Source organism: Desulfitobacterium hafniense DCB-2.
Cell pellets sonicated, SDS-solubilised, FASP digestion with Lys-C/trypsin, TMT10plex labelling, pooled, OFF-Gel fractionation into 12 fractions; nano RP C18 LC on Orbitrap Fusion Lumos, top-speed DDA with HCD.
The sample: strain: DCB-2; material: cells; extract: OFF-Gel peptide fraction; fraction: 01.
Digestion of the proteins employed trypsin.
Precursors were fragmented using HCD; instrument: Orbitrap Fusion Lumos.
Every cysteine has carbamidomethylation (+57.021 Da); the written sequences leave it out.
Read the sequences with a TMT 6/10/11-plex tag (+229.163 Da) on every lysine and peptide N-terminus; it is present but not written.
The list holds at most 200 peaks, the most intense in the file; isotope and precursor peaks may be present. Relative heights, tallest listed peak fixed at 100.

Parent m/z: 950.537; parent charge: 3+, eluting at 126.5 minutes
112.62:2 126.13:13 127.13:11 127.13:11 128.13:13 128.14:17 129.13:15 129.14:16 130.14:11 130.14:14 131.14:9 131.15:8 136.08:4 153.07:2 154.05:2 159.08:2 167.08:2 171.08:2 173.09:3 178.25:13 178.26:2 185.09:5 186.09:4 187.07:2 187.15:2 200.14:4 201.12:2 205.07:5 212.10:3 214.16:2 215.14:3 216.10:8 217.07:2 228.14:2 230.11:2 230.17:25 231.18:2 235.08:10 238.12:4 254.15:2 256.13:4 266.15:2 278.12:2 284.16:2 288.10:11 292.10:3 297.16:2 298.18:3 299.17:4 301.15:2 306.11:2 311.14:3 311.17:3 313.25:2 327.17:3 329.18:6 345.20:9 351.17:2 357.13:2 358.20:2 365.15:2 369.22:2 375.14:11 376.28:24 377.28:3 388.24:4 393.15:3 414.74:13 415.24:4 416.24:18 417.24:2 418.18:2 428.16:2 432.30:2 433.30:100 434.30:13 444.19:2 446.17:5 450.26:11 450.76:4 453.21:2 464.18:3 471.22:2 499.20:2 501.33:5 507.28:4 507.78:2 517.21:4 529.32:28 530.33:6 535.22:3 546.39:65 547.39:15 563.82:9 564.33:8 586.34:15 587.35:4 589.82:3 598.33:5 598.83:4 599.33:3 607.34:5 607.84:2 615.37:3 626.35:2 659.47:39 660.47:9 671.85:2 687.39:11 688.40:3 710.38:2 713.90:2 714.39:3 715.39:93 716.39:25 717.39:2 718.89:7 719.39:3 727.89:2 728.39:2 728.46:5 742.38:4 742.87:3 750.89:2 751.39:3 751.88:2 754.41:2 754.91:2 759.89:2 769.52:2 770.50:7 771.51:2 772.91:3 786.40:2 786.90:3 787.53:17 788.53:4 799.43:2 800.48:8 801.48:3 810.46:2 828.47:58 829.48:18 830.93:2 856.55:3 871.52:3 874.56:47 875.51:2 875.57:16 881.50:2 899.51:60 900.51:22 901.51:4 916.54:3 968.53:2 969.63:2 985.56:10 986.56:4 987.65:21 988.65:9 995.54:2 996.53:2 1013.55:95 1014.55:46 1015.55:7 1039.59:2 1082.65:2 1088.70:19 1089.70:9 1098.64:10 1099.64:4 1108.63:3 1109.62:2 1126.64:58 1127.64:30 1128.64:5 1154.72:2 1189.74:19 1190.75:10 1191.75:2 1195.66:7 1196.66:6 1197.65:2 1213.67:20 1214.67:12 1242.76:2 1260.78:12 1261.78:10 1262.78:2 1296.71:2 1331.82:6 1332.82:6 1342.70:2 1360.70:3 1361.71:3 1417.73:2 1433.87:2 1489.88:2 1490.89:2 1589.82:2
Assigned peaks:
376.28  y1
433.30  y2
546.39  y3
659.47  y4
787.53  y5
874.56  y6
987.65  y7
1088.70  y8
1189.74  y9
1260.78  y10
1331.82  y11
1489.88  y13
345.20  b1
416.24  b2
529.32  b3
586.34  b4
715.39  b5
828.47  b6
899.51  b7
1013.55  b8
1126.64  b9
1213.67  b10
1360.70  b11
1417.73  b12
1589.82  b14
770.50  y5-NH3
856.55  y6-H2O
969.63  y7-H2O
1242.76  y10-H2O
810.46  b6-H2O
881.50  b7-H2O
995.54  b8-H2O
1108.63  b9-H2O
1195.66  b10-H2O
1296.71  b11-CH4SO
1342.70  b11-H2O
388.24  a2
501.33  a3
687.39  a5
800.48  a6
871.52  a7
985.56  a8
1098.64  a9
159.08  internal GT
173.09  internal TA
186.09  internal AN
187.07  internal GE
187.15  internal TL-CO
200.14  internal NI-CO
201.12  internal IS
205.07  internal M(+15.99)G
212.10  internal GTA-H2O
215.14  internal TL
216.10  internal SQ
217.07  internal SM(+15.99)-H2O
228.14  internal NI
230.11  internal GTA
235.08  internal SM(+15.99)
288.10  internal M(+15.99)GT-H2O
292.10  internal SM(+15.99)G
299.17  internal IAN
301.15  internal GTAA
306.11  internal M(+15.99)GT
311.17  internal LSQ-H2O
329.18  internal LSQ
393.15  internal SM(+15.99)GT
230.17  intact tag
126.13  tag reporter
127.13  tag reporter
127.13  tag reporter
128.13  tag reporter
128.14  tag reporter
129.13  tag reporter
129.14  tag reporter
130.14  tag reporter
130.14  tag reporter
131.14  tag reporter
131.15  tag reporter
231.18  intact tag isotope
377.28  y1 isotope
417.24  b2 isotope
434.30  y2 isotope
530.33  b3 isotope
547.39  y3 isotope
587.35  b4 isotope
660.47  y4 isotope
688.40  a5 isotope
716.39  b5 isotope
717.39  b5 2nd isotope
771.51  y5-NH3 isotope
788.53  y5 isotope
801.48  a6 isotope
829.48  b6 isotope
875.57  y6 isotope
900.51  b7 isotope
901.51  b7 2nd isotope
986.56  a8 isotope
988.65  y7 isotope
1014.55  b8 isotope
1015.55  b8 2nd isotope
1089.70  y8 isotope
1099.64  a9 isotope
1127.64  b9 isotope
1128.64  b9 2nd isotope
1190.75  y9 isotope
1191.75  y9 2nd isotope
1196.66  b10-H2O isotope
1214.67  b10 isotope
1261.78  y10 isotope
1262.78  y10 2nd isotope
1332.82  y11 isotope
1361.71  b11 isotope
1490.89  y13 isotope
Proposed peptides:
  DAIGEIANISM(+15.99)GTAATTLSQLLGK: high, 99%
Modifications: oxidation on M11
Elemental formula: C117[13C]8H215N29[15N]2O41S
Calculated monoisotopic mass: 2848.5622 Da
Share of listed intensity explained: 84%
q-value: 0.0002
Protein's organism: Desulfitobacterium hafniense